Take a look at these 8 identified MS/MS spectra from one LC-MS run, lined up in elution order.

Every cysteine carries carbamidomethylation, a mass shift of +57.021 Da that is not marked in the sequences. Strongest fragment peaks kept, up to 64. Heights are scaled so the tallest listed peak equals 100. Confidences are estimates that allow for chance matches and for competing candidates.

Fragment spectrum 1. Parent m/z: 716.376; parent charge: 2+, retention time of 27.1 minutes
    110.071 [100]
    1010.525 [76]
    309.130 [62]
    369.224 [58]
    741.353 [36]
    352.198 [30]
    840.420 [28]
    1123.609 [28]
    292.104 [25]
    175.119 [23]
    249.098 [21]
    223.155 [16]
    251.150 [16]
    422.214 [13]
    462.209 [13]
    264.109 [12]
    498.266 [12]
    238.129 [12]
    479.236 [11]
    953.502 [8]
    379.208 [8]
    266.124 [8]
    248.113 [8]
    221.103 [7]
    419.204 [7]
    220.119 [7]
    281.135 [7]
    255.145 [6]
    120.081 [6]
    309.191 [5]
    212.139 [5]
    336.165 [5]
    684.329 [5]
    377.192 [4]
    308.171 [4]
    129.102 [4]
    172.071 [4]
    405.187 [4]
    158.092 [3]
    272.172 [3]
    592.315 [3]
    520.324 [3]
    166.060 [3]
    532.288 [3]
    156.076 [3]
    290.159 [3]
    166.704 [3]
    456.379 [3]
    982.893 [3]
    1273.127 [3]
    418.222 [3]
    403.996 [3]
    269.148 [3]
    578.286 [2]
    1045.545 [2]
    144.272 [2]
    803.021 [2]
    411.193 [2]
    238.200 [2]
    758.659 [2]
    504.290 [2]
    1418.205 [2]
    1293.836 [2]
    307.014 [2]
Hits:
1) [Carbamyl]-QHLGLVGGEEPPR: 99%
Elemental formula: C61H98N20O20
Protein match: Platelet glycoprotein V (GP5, P40197)
Annotation: 175.119 -> y1+, 272.172 -> y2+, 369.224 -> y3+, 498.266 -> y4+, 684.329 -> y6+, 741.353 -> y7+, 840.420 -> y8+, 953.502 -> y9+, 1010.525 -> y10+, 1123.609 -> y11+, 172.071 -> b1+, 309.130 -> b2+, 422.214 -> b3+, 479.236 -> b4+, 592.315 -> b5+, 158.092 -> y1-NH3+, 255.145 -> y2-NH3+, 352.198 -> y3-NH3+, 292.104 -> b2-NH3+, 405.187 -> b3-NH3+, 462.209 -> b4-NH3+, 281.135 -> a2+, 223.155 -> HL-CO internal, 251.150 -> HL internal, 308.171 -> HLG internal, 110.071 -> imm H

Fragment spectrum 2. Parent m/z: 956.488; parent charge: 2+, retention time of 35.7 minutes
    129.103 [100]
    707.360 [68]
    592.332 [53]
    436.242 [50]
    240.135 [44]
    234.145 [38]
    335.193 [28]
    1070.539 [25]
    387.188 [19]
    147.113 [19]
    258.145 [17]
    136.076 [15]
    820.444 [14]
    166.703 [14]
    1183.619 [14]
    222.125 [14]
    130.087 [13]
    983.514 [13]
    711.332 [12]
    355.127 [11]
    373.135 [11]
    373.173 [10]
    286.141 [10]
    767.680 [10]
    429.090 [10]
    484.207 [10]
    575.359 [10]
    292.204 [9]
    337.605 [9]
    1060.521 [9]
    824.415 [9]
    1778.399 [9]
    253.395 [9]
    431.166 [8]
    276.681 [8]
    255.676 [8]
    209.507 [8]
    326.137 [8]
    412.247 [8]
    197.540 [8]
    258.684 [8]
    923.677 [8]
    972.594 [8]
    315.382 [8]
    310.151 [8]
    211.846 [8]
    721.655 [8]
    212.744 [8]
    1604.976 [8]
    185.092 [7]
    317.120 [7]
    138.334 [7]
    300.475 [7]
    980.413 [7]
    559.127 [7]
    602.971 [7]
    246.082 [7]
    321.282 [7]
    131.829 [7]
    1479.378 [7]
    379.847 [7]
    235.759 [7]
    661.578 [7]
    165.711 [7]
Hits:
1) EKEDQVLSYIN[Deamidated]GVTTSK: 99%
Elemental formula: C82H134N20O32
Protein match: Endothelial cell-selective adhesion molecule (ESAM, Q96AP7)
Annotation: 147.113 -> y1+, 234.145 -> y2+, 335.193 -> y3+, 436.242 -> y4+, 592.332 -> y6+, 707.360 -> y7+, 820.444 -> y8+, 983.514 -> y9+, 1070.539 -> y10+, 1183.619 -> y11+, 258.145 -> b2+, 387.188 -> b3+, 129.103 -> y1-H2O+, 130.087 -> y1-NH3+, 240.135 -> b2-H2O+, 484.207 -> b4-H2O+, 711.332 -> b6-H2O+, 824.415 -> b7-H2O+, 286.141 -> IN[Deamidated]G internal, 355.127 -> EDQ-H2O internal, 373.135 -> EDQ internal, 373.173 -> KED internal, 136.076 -> imm Y

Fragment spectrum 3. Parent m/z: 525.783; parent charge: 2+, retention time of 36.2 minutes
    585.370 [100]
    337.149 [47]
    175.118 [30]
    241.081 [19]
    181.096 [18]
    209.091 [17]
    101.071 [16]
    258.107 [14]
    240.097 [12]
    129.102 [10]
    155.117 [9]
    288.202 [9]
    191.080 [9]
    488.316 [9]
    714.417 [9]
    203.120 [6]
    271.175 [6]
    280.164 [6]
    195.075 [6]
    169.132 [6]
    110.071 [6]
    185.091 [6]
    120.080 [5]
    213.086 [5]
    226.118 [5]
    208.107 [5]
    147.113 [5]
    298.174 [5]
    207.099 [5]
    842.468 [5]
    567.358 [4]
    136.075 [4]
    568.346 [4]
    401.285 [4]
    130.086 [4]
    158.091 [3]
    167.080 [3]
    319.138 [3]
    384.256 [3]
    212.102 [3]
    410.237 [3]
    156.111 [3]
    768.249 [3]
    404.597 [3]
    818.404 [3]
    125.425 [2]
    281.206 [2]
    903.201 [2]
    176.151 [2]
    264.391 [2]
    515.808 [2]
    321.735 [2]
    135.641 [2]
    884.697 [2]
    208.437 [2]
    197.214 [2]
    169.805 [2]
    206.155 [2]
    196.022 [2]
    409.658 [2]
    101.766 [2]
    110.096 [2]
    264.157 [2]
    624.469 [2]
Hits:
1) [Gln->pyro-Glu]-QPQEPSLLR: 99%
Elemental formula: C46H75N13O15
Protein match: Tetraspanin-32 (TSPAN32, Q96QS1)
Annotation: 175.118 -> y1+, 288.202 -> y2+, 401.285 -> y3+, 488.316 -> y4+, 585.370 -> y5+, 714.417 -> y6+, 842.468 -> y7+, 209.091 -> b2+, 337.149 -> b3+, 158.091 -> y1-NH3+, 271.175 -> y2-NH3+, 384.256 -> y3-NH3+, 567.358 -> y5-H2O+, 568.346 -> y5-NH3+, 191.080 -> b2-H2O+, 319.138 -> b3-H2O+, 181.096 -> a2+, 167.080 -> PS-H2O internal, 185.091 -> PS internal, 226.118 -> PQ internal, 240.097 -> QE-H2O internal, 258.107 -> QE internal, 280.164 -> PSL-H2O internal, 298.174 -> PSL internal, 101.071 -> imm Q

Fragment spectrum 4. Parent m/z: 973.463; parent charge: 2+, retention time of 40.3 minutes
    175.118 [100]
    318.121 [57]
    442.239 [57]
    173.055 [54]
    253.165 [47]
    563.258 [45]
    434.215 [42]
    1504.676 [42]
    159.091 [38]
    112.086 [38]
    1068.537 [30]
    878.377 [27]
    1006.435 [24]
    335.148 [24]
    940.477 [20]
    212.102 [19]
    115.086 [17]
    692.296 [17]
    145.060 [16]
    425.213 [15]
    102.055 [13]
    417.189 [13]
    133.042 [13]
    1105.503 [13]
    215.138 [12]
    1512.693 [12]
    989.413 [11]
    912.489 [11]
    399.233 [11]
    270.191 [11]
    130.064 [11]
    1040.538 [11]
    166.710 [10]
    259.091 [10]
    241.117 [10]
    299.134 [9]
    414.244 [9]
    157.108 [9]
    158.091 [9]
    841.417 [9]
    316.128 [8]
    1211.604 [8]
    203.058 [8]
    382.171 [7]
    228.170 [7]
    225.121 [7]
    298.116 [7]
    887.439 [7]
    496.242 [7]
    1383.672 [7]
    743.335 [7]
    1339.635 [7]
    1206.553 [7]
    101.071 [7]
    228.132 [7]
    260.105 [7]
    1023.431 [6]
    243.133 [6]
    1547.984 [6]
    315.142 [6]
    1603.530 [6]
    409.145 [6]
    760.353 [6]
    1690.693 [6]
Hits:
1) [Carbamyl]-EIRPNSTVQWEEVCR: 99%
Elemental formula: C81H128N26O28S
Protein match: Coagulation factor XIII A chain (F13A1, P00488)
Annotation: 175.118 -> y1+, 335.148 -> y2+, 434.215 -> y3+, 563.258 -> y4+, 692.296 -> y5+, 878.377 -> y6+, 1006.435 -> y7+, 1105.503 -> y8+, 1206.553 -> y9+, 1504.676 -> y12+, 887.439 -> y14++, 173.055 -> b1+, 442.239 -> b3+, 841.417 -> b7+, 940.477 -> b8+, 1068.537 -> b9+, 1512.693 -> b12+, 157.108 -> y1-H2O+, 158.091 -> y1-NH3+, 318.121 -> y2-NH3+, 417.189 -> y3-NH3+, 989.413 -> y7-NH3+, 425.213 -> b3-NH3+, 145.060 -> a1+, 414.244 -> a3+, 912.489 -> a8+, 1040.538 -> a9+, 212.102 -> PN internal, 228.132 -> VQ internal, 259.091 -> EE internal, 260.105 -> VC internal, 270.191 -> IR internal, 298.116 -> WE-H2O internal, 299.134 -> PNS internal, 315.142 -> QW internal, 316.128 -> WE internal, 101.071 -> imm Q, 102.055 -> imm E, 112.086 -> imm R-NH3, 133.042 -> imm C(cam), 159.091 -> imm W

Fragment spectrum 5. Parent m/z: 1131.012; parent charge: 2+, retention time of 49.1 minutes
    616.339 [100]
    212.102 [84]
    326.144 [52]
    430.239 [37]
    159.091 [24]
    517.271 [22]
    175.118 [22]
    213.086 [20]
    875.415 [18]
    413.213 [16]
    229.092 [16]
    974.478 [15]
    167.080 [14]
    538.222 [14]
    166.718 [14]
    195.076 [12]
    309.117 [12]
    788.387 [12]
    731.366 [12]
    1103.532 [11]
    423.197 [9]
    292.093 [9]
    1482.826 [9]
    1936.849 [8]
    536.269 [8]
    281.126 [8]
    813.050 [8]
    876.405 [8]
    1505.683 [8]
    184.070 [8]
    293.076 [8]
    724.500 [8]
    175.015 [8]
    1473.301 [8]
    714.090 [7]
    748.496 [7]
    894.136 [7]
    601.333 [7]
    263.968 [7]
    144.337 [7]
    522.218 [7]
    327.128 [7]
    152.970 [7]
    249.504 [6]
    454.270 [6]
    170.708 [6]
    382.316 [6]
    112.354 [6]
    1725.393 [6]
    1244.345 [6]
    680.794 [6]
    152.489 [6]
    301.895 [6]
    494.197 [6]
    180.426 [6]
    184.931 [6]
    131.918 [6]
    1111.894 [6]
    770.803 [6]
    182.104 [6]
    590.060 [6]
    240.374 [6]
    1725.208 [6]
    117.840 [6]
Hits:
1) PNNPDWGTFEEVSGN[Deamidated]VSPGTR: 99%
Elemental formula: C97H141N27O36
Protein match: Fibrinogen alpha chain (FGA, P02671)
Annotation: 175.118 -> y1+, 430.239 -> y4+, 517.271 -> y5+, 616.339 -> y6+, 731.366 -> y7+, 788.387 -> y8+, 875.415 -> y9+, 974.478 -> y10+, 1103.532 -> y11+, 212.102 -> b2+, 326.144 -> b3+, 423.197 -> b4+, 538.222 -> b5+, 413.213 -> y4-NH3+, 195.076 -> b2-NH3+, 309.117 -> b3-NH3+, 213.086 -> PD internal, 229.092 -> NN internal, 327.128 -> NPD internal, 159.091 -> imm W

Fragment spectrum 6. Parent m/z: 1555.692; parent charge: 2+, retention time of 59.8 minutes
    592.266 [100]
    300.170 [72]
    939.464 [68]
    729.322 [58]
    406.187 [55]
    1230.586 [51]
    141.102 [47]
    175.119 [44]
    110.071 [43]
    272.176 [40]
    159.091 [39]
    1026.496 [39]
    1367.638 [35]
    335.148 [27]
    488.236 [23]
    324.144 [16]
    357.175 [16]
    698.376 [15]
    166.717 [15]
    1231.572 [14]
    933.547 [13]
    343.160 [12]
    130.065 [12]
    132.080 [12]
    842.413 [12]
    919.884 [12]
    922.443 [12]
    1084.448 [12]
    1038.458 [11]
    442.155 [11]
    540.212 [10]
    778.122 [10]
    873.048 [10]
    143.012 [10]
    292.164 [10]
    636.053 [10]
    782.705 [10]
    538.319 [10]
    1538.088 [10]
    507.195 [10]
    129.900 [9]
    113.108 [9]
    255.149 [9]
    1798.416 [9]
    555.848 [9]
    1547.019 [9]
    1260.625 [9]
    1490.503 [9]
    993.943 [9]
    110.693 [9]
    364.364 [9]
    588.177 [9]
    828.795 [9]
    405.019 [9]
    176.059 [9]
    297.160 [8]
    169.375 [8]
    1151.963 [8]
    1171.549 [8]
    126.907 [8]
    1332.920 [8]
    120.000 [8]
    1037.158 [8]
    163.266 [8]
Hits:
1) LWLDNTENDLNQGDDHGFSPLHWACR: 90%
Elemental formula: C135H192N40O44S
Protein match: Scaffold protein ILK (ILK, Q13418)
Annotation: 175.119 -> y1+, 335.148 -> y2+, 406.187 -> y3+, 592.266 -> y4+, 729.322 -> y5+, 842.413 -> y6+, 939.464 -> y7+, 1026.496 -> y8+, 1230.586 -> y10+, 1367.638 -> y11+, 300.170 -> b2+, 922.443 -> y7-NH3+, 1084.448 -> b9-NH3+, 272.176 -> a2+, 324.144 -> HW internal, 343.160 -> LDN internal, 110.071 -> imm H, 159.091 -> imm W

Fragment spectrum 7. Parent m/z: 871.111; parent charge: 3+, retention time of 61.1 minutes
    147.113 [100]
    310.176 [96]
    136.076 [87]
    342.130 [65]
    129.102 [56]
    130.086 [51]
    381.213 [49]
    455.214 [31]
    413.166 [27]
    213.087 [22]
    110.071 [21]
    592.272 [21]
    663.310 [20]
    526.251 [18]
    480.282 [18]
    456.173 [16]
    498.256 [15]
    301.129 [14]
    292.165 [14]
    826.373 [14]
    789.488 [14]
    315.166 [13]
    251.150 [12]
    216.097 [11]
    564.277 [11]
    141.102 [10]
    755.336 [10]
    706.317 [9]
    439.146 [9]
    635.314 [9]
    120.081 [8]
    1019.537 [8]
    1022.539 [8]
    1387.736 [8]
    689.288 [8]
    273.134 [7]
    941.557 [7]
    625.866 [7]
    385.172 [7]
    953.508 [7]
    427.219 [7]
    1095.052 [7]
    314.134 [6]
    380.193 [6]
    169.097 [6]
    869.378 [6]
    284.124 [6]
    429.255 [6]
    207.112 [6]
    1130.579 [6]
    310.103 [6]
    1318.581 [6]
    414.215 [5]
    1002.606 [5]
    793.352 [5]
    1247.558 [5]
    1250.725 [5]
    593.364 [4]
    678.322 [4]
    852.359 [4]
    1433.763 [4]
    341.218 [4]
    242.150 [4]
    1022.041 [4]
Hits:
1) [Carbamyl]-APDELHYTYLDTFGRPVIVAYK: 99%
Elemental formula: C122H179N29O35
Protein match: Dolichyl-diphosphooligosaccharide--protein glycosyltransferase subunit 1 (RPN1, P04843)
Annotation: 147.113 -> y1+, 310.176 -> y2+, 381.213 -> y3+, 480.282 -> y4+, 593.364 -> y5+, 789.488 -> y7+, 1002.606 -> y9+, 1250.725 -> y11+, 625.866 -> y11++, 953.508 -> y16++, 1022.041 -> y17++, 456.173 -> b4+, 706.317 -> b6+, 869.378 -> b7+, 129.102 -> y1-H2O+, 130.086 -> y1-NH3+, 292.165 -> y2-H2O+, 678.322 -> a6+, 213.087 -> PD internal, 251.150 -> LH internal, 273.134 -> HY-CO internal, 301.129 -> HY internal, 342.130 -> PDE internal, 380.193 -> ELH internal, 414.215 -> LHY internal, 455.214 -> PDEL internal, 592.272 -> PDELH internal, 755.336 -> PDELHY internal, 110.071 -> imm H, 120.081 -> imm F, 136.076 -> imm Y, 1022.539 -> y17++ isotope

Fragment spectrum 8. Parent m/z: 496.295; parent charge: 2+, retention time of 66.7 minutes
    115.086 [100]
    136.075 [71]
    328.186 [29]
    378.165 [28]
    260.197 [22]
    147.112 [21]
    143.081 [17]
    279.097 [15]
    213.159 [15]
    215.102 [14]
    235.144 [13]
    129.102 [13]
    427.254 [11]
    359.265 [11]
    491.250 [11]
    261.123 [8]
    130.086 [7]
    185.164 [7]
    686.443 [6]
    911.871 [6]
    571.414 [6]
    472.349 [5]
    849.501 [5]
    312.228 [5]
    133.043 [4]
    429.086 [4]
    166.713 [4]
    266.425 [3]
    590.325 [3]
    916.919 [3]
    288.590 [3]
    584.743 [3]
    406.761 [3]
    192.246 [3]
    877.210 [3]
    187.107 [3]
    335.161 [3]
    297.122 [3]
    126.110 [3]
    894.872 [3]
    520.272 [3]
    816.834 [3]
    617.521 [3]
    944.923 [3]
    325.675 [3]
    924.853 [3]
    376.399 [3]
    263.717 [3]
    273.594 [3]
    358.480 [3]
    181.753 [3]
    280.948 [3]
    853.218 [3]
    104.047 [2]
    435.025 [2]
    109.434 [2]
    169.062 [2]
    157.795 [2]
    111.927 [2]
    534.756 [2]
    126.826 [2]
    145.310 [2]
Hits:
1) [Carbamyl]-VYDVLVLK: 99%
Elemental formula: C47H78N10O13
Protein match: Lymphocyte antigen 6 complex locus protein G6f (LY6G6F, Q5SQ64)
Annotation: 147.112 -> y1+, 260.197 -> y2+, 359.265 -> y3+, 472.349 -> y4+, 571.414 -> y5+, 686.443 -> y6+, 849.501 -> y7+, 143.081 -> b1+, 129.102 -> y1-H2O+, 130.086 -> y1-NH3+, 115.086 -> a1+, 185.164 -> VL-CO internal, 187.107 -> DV-CO internal, 213.159 -> VL internal, 215.102 -> DV internal, 279.097 -> YD internal, 312.228 -> VLV internal, 328.186 -> DVL internal, 378.165 -> YDV internal, 427.254 -> DVLV internal, 491.250 -> YDVL internal, 136.075 -> imm Y

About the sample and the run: Material from Homo sapiens was analysed. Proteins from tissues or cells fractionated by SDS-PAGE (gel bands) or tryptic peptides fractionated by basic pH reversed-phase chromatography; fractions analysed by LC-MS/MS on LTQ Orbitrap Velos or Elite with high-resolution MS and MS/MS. Digestion: trypsin. Which fragmentation method? HCD.